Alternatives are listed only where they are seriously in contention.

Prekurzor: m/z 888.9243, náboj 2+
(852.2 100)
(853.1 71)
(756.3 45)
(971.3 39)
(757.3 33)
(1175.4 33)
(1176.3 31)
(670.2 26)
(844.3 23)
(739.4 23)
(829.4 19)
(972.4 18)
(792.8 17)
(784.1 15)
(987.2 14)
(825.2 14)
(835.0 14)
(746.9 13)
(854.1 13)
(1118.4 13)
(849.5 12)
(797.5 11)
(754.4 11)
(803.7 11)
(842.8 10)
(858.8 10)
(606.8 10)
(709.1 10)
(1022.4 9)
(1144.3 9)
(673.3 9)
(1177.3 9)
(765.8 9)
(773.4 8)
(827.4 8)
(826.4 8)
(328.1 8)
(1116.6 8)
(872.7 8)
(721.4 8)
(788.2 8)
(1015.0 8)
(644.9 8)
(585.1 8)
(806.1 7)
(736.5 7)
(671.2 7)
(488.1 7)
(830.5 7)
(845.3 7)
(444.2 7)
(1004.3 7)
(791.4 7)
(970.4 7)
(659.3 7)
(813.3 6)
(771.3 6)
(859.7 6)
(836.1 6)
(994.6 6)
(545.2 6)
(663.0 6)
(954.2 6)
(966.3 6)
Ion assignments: y4 at 444.2, y6 at 659.3, y7 at 756.3, y9 at 971.3, y10 at 1118.4, y11 at 1175.4, y12++ at 644.9, b8 at 806.1, b6-NH3 at 585.1, b8-H2O at 788.2, b10-NH3 at 1004.3, y9 iso1 at 972.4, y11 iso1 at 1176.3
Rank 1: GDNDSLGFTNPSQLGVR
Confidence in the match: 90%
Mods: none; Bond coverage: 7 of 16; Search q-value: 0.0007; Source protein: Outer membrane efflux protein (PP_4923, Q88DA4); Taxon: Pseudomonas putida; Residues whose order the peaks leave open: G1-S5, T9-N10, S12-Q13, L14-R17

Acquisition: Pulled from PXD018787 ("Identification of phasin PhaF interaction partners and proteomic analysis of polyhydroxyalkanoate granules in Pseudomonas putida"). The sample comes from Pseudomonas putida KT2440. Recorded for this sample: strain: KT2440; material: PHA granules; medium: M63 nitrogen-limited minimal medium with 15 mM sodium octanoate; time: 24 hours; extract: glycerol gradient granule isolation. Protease for the digest: trypsin. Which instrument and fragmentation? LTQ Orbitrap Velos and CID. Low-resolution MS/MS; allow 0.5 m/z on fragment masses.